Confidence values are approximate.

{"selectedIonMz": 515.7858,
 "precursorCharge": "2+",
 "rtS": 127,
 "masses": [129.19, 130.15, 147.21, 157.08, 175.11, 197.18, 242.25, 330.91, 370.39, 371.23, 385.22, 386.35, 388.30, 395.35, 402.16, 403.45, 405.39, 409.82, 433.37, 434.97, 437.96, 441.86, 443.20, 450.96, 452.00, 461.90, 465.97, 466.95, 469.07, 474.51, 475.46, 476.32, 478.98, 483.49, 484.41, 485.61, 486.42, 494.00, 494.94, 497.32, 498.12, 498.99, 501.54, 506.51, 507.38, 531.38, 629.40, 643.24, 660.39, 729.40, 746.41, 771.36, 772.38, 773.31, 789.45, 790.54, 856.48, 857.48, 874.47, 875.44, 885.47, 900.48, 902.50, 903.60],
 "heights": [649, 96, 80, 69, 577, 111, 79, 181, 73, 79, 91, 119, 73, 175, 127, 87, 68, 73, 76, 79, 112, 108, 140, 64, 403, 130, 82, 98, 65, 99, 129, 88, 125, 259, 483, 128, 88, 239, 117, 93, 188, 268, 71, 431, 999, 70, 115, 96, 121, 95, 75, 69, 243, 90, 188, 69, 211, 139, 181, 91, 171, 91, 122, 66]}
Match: KLEEEARR (99%)
PTMs: none | Theoretical neutral mass: 1029.5567 Da | Precursor error: +0.3 ppm | Explained intensity: 38% | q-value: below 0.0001 | From protein: Translation initiation factor IF-2 (infB, P0A706) | Position in protein: 194-201 | Taxon: Escherichia coli | Order not shown by the fragments: A6-R7
Fragment ions:
157.08	y(1)-H2O+
175.11	y(1)+
242.25	b(2)+
330.91	y(5)++
371.23	b(3)+
385.22	y(3)-NH3+
395.35	y(6)++
402.16	y(3)+
452.00	y(7)++
506.51	prec-H2O++
531.38	y(4)+
629.40	b(5)+
660.39	y(5)+
771.36	y(6)-H2O+
772.38	y(6)-NH3+
773.31	y(6)-NH3+ isotope
789.45	y(6)+
790.54	y(6)+ isotope
856.48	b(7)+
857.48	b(7)+ isotope
885.47	y(7)-NH3+
902.50	y(7)+
903.60	y(7)+ isotope

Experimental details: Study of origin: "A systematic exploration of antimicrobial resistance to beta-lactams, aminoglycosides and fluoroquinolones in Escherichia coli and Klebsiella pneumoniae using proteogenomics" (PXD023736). Sample from Escherichia coli. Recorded for this sample: material: cell pellet; medium: Mueller-Hinton II broth; time: overnight culture. Digestion enzyme: trypsin. Peptides were fragmented with HCD and the spectra were recorded on Orbitrap Fusion Lumos. The fragment scans are low resolution (about ±0.5 m/z).